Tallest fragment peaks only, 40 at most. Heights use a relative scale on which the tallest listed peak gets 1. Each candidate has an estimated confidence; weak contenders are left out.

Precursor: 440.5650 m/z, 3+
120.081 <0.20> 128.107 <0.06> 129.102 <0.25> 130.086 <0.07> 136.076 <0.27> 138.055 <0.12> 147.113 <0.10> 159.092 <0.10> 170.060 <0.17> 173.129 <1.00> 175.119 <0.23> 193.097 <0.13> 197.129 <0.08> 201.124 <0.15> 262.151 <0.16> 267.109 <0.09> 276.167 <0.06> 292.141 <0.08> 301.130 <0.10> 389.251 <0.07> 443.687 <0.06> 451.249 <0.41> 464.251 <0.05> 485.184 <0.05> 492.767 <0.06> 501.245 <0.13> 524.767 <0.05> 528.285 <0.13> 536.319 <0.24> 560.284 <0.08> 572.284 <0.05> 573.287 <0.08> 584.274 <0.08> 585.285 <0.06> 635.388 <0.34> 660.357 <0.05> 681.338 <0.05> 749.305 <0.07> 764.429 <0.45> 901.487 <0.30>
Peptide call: TVAM(+15.99)HEVFLTR
Assignment confidence: very strong, 99%
Formula: C58H94N16O17S; Mass error: +2.1 ppm; Explained intensity: 64%; Cleavages seen: 9 of 10; Observed mass: 1318.673 Da
Annotation:
m/z 173.129: a2
m/z 764.429: y6
m/z 451.249: y7^2+
m/z 635.388: y5
m/z 901.487: y7
m/z 536.319: y4
m/z 175.119: y1
m/z 120.081: immonium F
m/z 201.124: b2
m/z 528.285: y9-CH4SO^2+
m/z 267.109: int HE
m/z 560.284: y9^2+
m/z 573.287: b10^2+
m/z 389.251: y3
m/z 276.167: y2
m/z 492.767: y8-CH4SO^2+
m/z 485.184: int AM(+15.99)HE
m/z 524.767: y8^2+

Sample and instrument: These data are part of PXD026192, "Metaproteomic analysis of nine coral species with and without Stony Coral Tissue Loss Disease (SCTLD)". Sample conditions: organism: Meandrina meandrites; material: coral nubbin (tissue with skeleton). The proteins underwent trypsin digestion. Run on Orbitrap Fusion Lumos.